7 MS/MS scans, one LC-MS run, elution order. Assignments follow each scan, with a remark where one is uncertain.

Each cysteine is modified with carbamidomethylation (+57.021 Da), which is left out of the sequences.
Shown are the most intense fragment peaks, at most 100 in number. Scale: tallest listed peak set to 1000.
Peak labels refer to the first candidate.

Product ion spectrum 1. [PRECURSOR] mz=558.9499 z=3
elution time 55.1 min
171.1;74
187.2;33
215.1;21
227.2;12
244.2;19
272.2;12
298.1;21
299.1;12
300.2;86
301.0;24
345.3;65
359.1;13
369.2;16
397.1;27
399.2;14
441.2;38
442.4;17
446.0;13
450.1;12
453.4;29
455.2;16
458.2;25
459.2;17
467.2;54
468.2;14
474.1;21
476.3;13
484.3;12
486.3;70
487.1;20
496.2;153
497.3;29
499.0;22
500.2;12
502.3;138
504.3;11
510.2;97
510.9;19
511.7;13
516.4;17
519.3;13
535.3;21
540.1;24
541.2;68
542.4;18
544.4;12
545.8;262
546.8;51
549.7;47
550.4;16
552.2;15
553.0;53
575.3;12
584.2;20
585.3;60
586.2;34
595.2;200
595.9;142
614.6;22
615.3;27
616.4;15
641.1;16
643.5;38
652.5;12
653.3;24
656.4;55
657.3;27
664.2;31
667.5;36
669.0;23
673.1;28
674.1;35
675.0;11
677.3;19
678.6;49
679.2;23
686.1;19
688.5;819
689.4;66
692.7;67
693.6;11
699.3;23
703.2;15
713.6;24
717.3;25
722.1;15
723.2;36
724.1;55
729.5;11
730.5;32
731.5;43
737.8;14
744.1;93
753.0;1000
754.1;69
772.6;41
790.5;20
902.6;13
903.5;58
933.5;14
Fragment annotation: no ion series assigned
Suggested sequence: no confident match
Neutral mass: 1673.828 Da

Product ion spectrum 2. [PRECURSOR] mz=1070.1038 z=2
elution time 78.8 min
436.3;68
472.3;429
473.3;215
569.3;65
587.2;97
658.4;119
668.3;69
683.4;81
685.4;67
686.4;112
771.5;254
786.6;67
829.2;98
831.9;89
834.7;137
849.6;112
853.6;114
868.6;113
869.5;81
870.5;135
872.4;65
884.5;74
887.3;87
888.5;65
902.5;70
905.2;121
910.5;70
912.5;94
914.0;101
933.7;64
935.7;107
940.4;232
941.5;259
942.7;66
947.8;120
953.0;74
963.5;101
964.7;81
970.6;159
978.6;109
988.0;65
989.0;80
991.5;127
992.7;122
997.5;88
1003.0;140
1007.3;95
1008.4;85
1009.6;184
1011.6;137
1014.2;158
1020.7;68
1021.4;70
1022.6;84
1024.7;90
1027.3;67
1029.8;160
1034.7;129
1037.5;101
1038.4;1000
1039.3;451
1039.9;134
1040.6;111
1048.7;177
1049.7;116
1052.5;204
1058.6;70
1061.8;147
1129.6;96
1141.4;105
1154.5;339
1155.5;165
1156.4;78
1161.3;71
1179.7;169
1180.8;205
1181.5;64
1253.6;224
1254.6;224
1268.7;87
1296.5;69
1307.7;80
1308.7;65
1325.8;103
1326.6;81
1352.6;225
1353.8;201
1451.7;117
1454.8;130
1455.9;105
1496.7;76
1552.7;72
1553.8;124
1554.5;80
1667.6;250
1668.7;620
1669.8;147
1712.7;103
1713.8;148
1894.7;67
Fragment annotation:
- 587.2: y5
- 658.4: y6
- 771.5: y7
- 870.5: y8
- 1179.7: y11
- 1307.7: y12
- 1454.8: y13
- 1668.7: y15
- 1020.7: y19^2+
- 685.4: b7
- 569.3: y5-H2O
- 668.3: b7-NH3
- 853.6: y8-NH3 or b17-H2O^2+
- 1308.7: y12 isotope
- 1455.9: y13 isotope
- 1669.8: y15 isotope
Suggested sequence: VTVNGVDM(ox)KLPVVLANGQIR (confidence 99%)
Theoretical neutral mass: 2138.1882 Da | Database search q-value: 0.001 | Protein match: IgGFc-binding protein (FCGBP, Q9Y6R7) | Neutral mass: 2138.193 Da | Residues the ladder does not order: T2-G5, V6-D7, L10-V12, N16-R20

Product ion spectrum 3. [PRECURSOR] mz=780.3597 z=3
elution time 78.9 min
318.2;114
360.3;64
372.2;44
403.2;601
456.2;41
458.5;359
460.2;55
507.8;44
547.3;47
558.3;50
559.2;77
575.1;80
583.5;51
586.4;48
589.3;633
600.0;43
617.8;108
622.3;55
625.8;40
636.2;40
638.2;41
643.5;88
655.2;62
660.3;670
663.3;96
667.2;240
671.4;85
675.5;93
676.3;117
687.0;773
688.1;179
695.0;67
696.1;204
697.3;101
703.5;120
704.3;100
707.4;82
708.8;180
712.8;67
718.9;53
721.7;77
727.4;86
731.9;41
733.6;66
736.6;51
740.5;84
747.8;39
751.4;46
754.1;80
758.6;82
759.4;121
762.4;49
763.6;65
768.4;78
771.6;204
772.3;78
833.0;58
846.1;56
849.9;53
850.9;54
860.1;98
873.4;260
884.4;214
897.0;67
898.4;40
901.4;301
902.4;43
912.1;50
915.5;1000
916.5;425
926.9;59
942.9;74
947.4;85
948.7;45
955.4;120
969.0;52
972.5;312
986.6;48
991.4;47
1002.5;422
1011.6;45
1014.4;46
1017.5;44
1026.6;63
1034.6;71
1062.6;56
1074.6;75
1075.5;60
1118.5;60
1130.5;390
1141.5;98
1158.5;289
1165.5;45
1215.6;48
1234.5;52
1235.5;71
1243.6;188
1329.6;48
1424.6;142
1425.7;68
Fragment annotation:
- 460.2: y4
- 703.5: y6
- 915.5: y8
- 458.5: y8^2+
- 1014.4: y9
- 740.5: y13^2+
- 833.0: y15^2+
- 897.0: y16^2+
- 1141.5: y20^2+
- 547.3: b5
- 675.5: b6
- 947.4: b9
- 1165.5: b11
- 663.3: b12^2+
- 1424.6: b13
- 916.5: y8 isotope
- 1425.7: b13 isotope
Suggested sequence: GLTFQQNASSMCVPDQDTAIR (confidence 90%)
Theoretical neutral mass: 2338.0682 Da | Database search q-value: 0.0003 | Neutral mass: 2338.057 Da | Residues the ladder does not order: L2-Q5, N7-A8, S10-M11, P14-D15, Q16-D17, T18-R21

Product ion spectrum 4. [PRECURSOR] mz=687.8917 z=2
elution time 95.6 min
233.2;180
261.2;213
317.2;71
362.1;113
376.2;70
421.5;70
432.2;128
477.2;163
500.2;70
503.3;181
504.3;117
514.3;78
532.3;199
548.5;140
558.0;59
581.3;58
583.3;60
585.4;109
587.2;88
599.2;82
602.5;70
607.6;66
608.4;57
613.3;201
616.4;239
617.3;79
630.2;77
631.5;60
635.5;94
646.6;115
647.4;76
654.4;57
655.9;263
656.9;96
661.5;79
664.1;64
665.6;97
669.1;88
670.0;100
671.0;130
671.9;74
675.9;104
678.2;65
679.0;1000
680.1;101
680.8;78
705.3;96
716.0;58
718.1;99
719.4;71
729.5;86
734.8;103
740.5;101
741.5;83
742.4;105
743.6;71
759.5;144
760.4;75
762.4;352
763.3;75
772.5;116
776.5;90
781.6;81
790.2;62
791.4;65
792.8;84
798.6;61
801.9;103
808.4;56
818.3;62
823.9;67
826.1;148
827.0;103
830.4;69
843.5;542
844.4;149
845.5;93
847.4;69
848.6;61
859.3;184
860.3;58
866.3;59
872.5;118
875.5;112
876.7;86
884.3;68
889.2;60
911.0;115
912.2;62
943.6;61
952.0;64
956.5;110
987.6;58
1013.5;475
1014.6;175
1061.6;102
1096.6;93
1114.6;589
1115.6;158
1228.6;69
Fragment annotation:
- 503.3: y4
- 616.4: y5
- 772.5: y6
- 956.5: y8
- 1013.5: y9
- 362.1: b3
- 759.5: b7
- 872.5: b8
- 987.6: b9
- 1228.6: b11
- 585.4: b6-H2O
- 742.4: b7-NH3
- 679.0: p-H2O^2+
- 617.3: y5 isotope
- 760.4: b7 isotope
- 1014.6: y9 isotope
Suggested sequence: FVDGALRLDQLK (confidence 95%) / FVDGLARLDQLK (confidence 5%)
Theoretical neutral mass: 1373.7667 Da | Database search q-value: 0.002 | Protein match: DIS3-like exonuclease 2 (DIS3L2, Q8IYB7) | Location: 544-555 | Neutral mass: 1373.769 Da | Residues the ladder does not order: F1-D3, A5-L6, Q10-L11

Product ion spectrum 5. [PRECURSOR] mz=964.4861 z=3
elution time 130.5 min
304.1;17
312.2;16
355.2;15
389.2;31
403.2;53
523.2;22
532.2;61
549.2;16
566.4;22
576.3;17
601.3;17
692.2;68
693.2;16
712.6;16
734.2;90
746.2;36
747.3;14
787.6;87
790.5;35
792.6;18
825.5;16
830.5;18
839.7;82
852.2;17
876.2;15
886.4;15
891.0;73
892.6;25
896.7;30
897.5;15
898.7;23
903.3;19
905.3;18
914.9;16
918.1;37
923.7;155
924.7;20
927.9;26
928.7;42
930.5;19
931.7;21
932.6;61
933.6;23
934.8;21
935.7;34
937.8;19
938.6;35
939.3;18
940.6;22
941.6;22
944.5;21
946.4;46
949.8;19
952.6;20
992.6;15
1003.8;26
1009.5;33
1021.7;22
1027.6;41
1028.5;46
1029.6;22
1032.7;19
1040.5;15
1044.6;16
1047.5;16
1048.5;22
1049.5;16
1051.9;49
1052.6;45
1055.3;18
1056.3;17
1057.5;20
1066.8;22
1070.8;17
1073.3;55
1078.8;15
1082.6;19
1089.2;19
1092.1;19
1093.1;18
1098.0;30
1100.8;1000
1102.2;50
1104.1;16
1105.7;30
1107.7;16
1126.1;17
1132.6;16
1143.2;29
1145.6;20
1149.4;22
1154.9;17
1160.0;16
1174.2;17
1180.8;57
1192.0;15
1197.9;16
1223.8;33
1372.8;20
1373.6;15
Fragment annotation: no ion series assigned
Suggested sequence: no peptide assigned
Neutral mass: 2890.436 Da

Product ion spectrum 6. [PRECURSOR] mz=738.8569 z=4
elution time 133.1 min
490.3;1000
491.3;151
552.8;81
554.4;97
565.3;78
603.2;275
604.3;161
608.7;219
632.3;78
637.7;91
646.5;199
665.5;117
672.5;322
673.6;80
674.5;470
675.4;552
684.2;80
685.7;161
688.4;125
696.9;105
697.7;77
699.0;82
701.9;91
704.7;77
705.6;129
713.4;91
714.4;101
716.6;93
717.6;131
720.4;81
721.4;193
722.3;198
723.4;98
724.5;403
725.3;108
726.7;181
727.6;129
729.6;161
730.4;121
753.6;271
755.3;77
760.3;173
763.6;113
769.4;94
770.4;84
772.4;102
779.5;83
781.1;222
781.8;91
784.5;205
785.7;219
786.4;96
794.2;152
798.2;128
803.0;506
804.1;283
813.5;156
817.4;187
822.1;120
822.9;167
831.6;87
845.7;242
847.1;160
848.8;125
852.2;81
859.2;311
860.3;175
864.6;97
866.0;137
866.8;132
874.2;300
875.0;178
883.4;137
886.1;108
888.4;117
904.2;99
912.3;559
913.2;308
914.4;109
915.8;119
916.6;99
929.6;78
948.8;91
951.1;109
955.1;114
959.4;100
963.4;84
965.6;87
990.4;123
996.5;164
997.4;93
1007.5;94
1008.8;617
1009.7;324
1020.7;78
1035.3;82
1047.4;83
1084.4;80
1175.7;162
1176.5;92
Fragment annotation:
- 490.3: y4
- 603.2: y5
- 674.5: y6
- 859.2: y8
- 724.5: y14^2+
- 781.1: y15^2+
- 803.0: b13^2+
- 831.6: b14^2+
- 955.1: b16^2+
- 1047.4: b18^2+
- 1175.7: b21^2+
- 491.3: y4 isotope
- 860.3: y8 isotope
Suggested sequence: RFDFMGTCTYLLVGSCGQNAALPAFR (confidence 90%)
Theoretical neutral mass: 2951.3881 Da | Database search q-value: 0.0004 | Protein match: IgGFc-binding protein (FCGBP, Q9Y6R7) | Location: 879-904 | Neutral mass: 2951.398 Da | Residues the ladder does not order: R1-L11, S15-C16, G17-Q18, N19-A20, P23-R26

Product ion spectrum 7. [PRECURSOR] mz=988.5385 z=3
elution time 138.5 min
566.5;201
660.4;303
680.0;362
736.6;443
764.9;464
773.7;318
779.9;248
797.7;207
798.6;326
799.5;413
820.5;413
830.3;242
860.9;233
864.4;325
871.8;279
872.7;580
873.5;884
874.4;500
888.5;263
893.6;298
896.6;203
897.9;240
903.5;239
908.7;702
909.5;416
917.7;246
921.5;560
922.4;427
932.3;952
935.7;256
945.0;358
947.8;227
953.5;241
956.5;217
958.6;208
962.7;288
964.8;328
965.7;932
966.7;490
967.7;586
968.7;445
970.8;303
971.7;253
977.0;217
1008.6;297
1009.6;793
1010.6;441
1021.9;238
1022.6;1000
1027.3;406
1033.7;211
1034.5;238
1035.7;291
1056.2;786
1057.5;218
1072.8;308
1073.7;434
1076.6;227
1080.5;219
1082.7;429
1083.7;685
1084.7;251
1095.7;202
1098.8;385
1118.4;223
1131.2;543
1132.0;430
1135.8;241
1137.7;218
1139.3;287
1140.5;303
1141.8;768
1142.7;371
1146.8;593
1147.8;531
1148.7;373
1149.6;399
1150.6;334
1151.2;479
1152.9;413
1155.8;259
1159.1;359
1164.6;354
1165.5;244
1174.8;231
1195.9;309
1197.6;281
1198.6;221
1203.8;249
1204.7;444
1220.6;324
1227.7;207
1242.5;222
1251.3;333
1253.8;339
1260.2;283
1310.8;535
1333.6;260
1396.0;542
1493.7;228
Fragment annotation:
- 660.4: y6
- 820.5: y7
- 921.5: y8
- 1034.5: y9
- 888.5: b8
- 680.0: b12^2+
- 736.6: b13^2+
- 764.9: b14^2+
- 873.5: b16^2+
- 908.7: b17^2+
- 965.7: b18^2+
- 1072.8: b20^2+
- 1152.9: b21^2+
- 903.5: y8-H2O
- 1227.7: b11-H2O
- 956.5: b18-H2O^2+
Suggested sequence: LSLHRPALEDLLLGSEANLTCTLTGLR (confidence 90%)
Theoretical neutral mass: 2962.5910 Da | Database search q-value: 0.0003 | Neutral mass: 2962.594 Da | Residues the ladder does not order: L1-L8, E9-L12, S15-E16, T22-R27

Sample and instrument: The sample derives from Homo sapiens. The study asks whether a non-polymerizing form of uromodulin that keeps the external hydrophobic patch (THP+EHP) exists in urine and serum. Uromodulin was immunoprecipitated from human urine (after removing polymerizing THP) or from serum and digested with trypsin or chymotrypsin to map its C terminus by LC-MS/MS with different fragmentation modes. Recorded for this sample: method: Orbitrap Fusion Lumos, trypsin digest, CID. Digestion enzyme: trypsin. Fragmentation mode: CID. Fragment tolerance: 0.5 m/z.